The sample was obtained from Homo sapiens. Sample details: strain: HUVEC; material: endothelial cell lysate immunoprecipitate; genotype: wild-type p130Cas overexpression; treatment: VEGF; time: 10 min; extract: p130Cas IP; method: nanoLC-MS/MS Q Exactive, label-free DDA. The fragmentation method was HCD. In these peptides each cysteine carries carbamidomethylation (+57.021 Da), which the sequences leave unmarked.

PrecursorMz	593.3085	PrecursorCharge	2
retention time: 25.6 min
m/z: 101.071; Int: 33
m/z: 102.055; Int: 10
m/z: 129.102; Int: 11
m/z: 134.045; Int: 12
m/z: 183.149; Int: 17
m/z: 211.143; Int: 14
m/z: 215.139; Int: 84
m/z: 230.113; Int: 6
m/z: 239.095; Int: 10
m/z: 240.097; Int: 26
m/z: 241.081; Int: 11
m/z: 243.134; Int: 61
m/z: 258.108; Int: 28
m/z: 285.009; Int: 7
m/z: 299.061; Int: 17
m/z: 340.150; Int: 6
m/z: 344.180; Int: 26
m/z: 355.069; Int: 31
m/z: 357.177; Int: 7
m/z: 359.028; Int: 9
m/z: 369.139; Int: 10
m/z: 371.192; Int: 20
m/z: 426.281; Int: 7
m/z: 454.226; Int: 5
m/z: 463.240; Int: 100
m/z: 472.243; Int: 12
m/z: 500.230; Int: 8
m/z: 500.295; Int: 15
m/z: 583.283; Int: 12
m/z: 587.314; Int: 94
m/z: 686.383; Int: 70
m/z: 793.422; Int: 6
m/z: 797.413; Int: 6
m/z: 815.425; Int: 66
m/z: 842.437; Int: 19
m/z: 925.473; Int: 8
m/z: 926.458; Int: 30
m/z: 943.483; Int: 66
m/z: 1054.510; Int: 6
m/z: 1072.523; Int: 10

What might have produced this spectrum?
* LEQEVSRPID: firm, 99%

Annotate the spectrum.
mz,ion
101.071,imm Q
102.055,imm E
134.045,y1
183.149,int PI-CO
211.143,int PI
215.139,a2
230.113,int EQ-CO
240.097,int EQ-H2O
243.134,b2
258.108,int EQ
344.180,y3
357.177,int QEV
371.192,b3
463.240,y8-H2O²⁺
472.243,y8²⁺
500.230,b4
587.314,y5
686.383,y6
797.413,y7-H2O
815.425,y7
842.437,b7
925.473,y8-H2O
926.458,y8-NH3
943.483,y8
1054.510,y9-H2O
1072.523,y9

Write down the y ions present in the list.
y1, y3, y5, y6, y7, y8 and y9.